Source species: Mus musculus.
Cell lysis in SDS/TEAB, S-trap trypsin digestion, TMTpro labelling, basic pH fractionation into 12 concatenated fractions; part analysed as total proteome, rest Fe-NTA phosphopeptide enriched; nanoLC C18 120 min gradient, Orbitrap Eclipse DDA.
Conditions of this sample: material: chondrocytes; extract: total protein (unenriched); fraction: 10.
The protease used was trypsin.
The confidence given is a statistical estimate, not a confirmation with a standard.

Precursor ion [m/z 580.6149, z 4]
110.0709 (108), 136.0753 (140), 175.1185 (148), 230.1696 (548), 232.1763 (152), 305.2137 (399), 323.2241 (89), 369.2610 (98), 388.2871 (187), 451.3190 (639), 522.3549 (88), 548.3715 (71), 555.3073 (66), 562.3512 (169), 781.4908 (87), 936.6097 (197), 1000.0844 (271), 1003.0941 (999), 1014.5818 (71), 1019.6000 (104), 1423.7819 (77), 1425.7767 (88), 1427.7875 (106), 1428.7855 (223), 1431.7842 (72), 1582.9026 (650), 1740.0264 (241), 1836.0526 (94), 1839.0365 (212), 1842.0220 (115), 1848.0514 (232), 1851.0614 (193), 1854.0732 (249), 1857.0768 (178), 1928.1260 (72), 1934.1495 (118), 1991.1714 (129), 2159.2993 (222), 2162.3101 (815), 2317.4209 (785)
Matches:
* [TMTpro]-K[TMTpro]AQIEEEK[TMTpro]K[TMTpro] 90%
Calculated monoisotopic mass: 2318.4316 Da
Mass error: -0.5 ppm
Intensity explained: 23%
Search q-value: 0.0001
From protein: N-alpha-acetyltransferase 15, NatA auxiliary subunit (Naa15, Q80UM3)
Protein positions: 605-613
Protein's organism: Mus musculus
Observed mass: 2318.430 Da
Fragment matches: y8 at 1582.9026; y1 at 451.3190; cleaved tag at 305.2137; b3 at 936.6097; y4-H2O(2+) at 562.3512; b1(2+) at 369.2610